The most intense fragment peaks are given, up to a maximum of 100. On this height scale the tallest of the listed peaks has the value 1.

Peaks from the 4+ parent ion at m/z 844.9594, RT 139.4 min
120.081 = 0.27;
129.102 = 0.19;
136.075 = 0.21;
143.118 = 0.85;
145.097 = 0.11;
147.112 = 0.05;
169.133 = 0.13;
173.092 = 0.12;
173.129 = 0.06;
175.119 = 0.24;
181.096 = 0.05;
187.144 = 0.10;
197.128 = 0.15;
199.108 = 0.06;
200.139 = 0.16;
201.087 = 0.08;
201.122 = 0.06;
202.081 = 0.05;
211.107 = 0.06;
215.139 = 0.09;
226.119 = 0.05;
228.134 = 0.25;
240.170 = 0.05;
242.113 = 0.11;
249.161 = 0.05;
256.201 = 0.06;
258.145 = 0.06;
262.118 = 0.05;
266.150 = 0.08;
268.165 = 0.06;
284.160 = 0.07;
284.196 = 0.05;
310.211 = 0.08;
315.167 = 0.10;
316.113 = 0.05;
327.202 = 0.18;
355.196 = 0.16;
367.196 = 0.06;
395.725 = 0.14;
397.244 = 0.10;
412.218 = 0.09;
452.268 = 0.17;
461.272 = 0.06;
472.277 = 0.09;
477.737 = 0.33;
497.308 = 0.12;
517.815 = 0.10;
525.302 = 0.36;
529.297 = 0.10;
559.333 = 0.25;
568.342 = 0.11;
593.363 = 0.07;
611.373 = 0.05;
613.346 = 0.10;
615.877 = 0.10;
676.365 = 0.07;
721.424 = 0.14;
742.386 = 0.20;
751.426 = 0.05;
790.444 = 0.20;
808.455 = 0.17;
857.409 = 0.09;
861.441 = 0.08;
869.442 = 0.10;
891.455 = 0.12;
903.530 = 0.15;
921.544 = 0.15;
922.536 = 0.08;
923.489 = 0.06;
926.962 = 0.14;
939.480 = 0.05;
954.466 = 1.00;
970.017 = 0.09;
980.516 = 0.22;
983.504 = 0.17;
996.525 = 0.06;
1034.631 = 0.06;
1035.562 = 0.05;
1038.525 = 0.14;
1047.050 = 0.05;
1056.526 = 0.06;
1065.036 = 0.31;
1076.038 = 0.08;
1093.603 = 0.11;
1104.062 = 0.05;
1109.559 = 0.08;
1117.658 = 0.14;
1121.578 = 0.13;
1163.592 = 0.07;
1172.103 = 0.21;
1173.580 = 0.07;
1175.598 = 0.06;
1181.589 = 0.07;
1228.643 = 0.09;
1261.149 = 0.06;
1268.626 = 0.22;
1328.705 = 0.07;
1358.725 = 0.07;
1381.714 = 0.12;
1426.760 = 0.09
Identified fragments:
175.119	y1 +R
613.346	y4 +YFK
742.386	y5 +E
857.409	y6 +D
954.466	y7 +P
477.737	y7^2
1181.589	y9 +NI
1268.626	y10 +S
1381.714	y11 +I
869.442	y14^2 +NNK
926.962	y15^2 +D
983.504	y16^2 +L
1065.036	y17^2 +Y
1121.578	y18^2 +L
1172.103	y19^2 +T
1228.643	y20^2 +L
1328.705	y22^2 +SL
1426.760	y24^2 +PV
268.165	b2 +(+57.02)-LP
355.196	b3 +S
412.218	b4 +G
525.302	b5 +L
721.424	b7 +PV
808.455	b8 +S
921.544	b9 +L
1034.631	b10 +L
1163.592	y9-18
1056.526	y17-17^2
790.444	b8-18
903.530	b9-18
1117.658	b11-18
143.118	a1
240.170	a2
327.202	a3
497.308	a5
169.133	int PV-28
173.129	int SL-28
187.144	int LT-28
197.128	int PV
200.139	int NI-28
201.122	int SL
202.081	int SN
215.139	int LT
228.134	int NI
242.113	int PSG
258.145	int SGL
266.150	int PVS-18
284.160	int PVS
310.211	int LPV
315.167	int ISN
397.244	int LPVS
611.373	int PVSLLT
120.081	F immonium
136.075	Y immonium
ID: (+57.02)-LPSGLPVSLLTLYLDNNKISNIPDEYFKR (65%); else none of these (35%)

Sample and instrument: Derived from Homo sapiens. Experimental condition: strain: LN308 glioblastoma cell line; material: conditioned medium (secretome); medium: serum-free DMEM; extract: ethanol-precipitated proteins, tryptic digest. Enzyme used for proteolysis: trypsin. Precursors were fragmented using HCD; instrument: Q Exactive.